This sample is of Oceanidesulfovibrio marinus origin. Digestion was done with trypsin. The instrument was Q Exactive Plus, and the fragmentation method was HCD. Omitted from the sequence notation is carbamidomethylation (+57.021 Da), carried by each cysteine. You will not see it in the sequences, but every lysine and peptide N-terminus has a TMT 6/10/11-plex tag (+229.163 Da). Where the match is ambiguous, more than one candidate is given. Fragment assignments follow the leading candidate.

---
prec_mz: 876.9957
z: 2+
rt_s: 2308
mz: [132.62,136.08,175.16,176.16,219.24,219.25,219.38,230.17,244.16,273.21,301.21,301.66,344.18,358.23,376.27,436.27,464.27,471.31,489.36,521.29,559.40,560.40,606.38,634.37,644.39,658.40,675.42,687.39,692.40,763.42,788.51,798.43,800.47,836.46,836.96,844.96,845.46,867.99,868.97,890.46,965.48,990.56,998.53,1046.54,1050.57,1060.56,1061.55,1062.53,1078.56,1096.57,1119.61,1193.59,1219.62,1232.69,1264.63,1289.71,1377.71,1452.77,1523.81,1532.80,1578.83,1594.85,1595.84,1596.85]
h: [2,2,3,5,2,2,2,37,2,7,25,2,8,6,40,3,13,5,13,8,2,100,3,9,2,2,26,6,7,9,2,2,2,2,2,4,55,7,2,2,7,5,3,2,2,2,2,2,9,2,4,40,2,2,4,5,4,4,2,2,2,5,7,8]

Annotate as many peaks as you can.
y1 at 376.27; y2 at 489.36; y3 at 560.40; y4 at 675.42; y5 at 788.51; y7 at 990.56; y8 at 1119.61; y9 at 1232.69; y10 at 1289.71; y11 at 1452.77; b1 at 301.21; b2 at 464.27; b3 at 521.29; b4 at 634.37; b5 at 763.42; b7 at 965.48; b8 at 1078.56; b9 at 1193.59; b10 at 1264.63; b11 at 1377.71; y4-NH3 at 658.40; a1 at 273.21; a2 at 436.27; a4 at 606.38; a8 at 1050.57; p-H2O++ at 867.99; Y immonium at 136.08; intact tag at 230.17

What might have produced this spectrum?
AYGLEDSIN[Deamidated]AIK, 99%

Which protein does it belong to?
Glycine betaine/L-proline ABC transporter substrate-binding protein ProX (proX, A0A6P1ZF96), residues 176 to 187.